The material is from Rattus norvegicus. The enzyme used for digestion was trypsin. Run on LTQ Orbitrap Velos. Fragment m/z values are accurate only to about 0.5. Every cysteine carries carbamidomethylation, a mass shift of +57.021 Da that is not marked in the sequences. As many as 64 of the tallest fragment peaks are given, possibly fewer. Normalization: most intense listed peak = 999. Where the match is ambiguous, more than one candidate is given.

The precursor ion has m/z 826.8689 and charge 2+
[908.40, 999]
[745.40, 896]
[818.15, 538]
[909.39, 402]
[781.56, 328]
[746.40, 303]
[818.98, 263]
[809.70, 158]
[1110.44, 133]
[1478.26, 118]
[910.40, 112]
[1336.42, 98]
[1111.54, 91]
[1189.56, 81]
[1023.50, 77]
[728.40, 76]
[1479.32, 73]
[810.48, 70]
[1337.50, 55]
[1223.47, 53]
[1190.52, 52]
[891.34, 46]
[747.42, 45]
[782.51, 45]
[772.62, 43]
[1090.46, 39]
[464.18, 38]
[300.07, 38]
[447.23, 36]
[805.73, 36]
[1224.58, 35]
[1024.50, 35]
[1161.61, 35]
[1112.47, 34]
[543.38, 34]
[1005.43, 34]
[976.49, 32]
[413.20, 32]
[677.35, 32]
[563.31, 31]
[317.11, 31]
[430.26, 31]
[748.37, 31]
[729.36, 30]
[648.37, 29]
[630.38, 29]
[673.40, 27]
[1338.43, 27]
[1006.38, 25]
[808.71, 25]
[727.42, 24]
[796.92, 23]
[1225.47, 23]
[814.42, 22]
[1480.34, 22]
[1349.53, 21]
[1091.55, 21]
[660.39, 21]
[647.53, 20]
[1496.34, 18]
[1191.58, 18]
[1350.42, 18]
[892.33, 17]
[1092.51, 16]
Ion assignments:
y3 +CER 464.18
y4 +V 563.31
y5 +N 677.35
y7 +CA 908.40
y8 +D 1023.50
y9 +S 1110.44
y10 +L 1223.47
y11 +L 1336.42
b2 +CR 317.11
b3 +L 430.26
b4 +L 543.38
b5 +S 630.38
b6 +D 745.40
b8 +CA 976.49
b9 +N 1090.46
b10 +V 1189.56
b11 +C 1349.53
y3-NH3 447.23
y7-NH3 891.34
y8-H2O 1005.43
b2-NH3 300.07
b3-NH3 413.20
b6-H2O 727.42
b6-NH3 728.40
a10 1161.61
parent-H2O²⁺ 818.15
b6-NH3 isotope 729.36
b6 isotope 746.40
y7-NH3 isotope 892.33
y7 isotope 909.39
y8 isotope 1024.50
b9 isotope 1091.55
y9 isotope 1111.54
b10 isotope 1190.52
y10 isotope 1224.58
y11 isotope 1337.50
b11 isotope 1350.42
Assignment: CRLLSDCANVCER, probability 99%
Calculated monoisotopic mass: 1651.7229 Da; Error: +0.2 ppm; Matched intensity: 73%; Bond coverage: 9 of 12; Residues whose order the peaks leave open: C1-R2, C7-A8, E12-R13